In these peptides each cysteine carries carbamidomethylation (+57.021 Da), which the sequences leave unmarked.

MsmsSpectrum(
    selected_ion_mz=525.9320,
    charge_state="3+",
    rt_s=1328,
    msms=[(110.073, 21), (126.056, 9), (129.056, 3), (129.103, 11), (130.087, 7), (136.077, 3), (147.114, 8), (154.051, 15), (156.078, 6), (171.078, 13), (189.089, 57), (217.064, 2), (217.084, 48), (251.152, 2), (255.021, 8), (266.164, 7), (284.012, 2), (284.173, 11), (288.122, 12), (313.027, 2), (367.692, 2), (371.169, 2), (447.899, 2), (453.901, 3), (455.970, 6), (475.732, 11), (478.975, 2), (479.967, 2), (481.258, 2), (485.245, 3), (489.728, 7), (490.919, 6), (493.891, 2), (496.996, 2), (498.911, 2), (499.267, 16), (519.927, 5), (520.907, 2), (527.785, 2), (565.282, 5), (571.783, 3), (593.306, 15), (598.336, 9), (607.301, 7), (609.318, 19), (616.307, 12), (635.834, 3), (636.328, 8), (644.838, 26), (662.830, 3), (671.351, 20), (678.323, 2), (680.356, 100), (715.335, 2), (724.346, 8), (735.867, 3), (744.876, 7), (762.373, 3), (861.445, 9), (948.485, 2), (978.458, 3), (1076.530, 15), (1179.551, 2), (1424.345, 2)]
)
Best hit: SEAAYRYHVSQHK, 0.99
Monoisotopic mass: 1574.7590 Da; Mass error: +9.6 ppm; Explained intensity: 68%; Cleavages seen: 10 of 12; Protein: Zinc finger and BTB domain-containing protein 39 (ZBTB39, O15060); Position in protein: 549-561; Protein's organism: Homo sapiens; Residues whose order the peaks leave open: Y7-H8, S10-Q11
Marked peaks: 110.073 imm(H) | 129.103 y1-H2O | 130.087 y1-NH3 | 136.077 imm(Y) | 147.114 y1 | 189.089 a2 | 217.084 b2 | 266.164 y2-H2O | 284.173 y2 | 288.122 b3 | 481.258 y4-H2O | 489.728 b8 2+ | 499.267 y4 | 519.927 precursor-H2O 3+ | 527.785 y8 2+ | 598.336 y5 | 609.318 y9 2+ | 635.834 y10-H2O 2+ | 636.328 y10-NH3 2+ | 644.838 y10 2+ | 671.351 y11-H2O 2+ | 678.323 b6 | 680.356 y11 2+ | 715.335 b12 2+ | 735.867 y12-H2O 2+ | 744.876 y12 2+ | 978.458 b8

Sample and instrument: Species of origin: Homo sapiens. Digestion of the proteins employed trypsin. Dissociation method: HCD.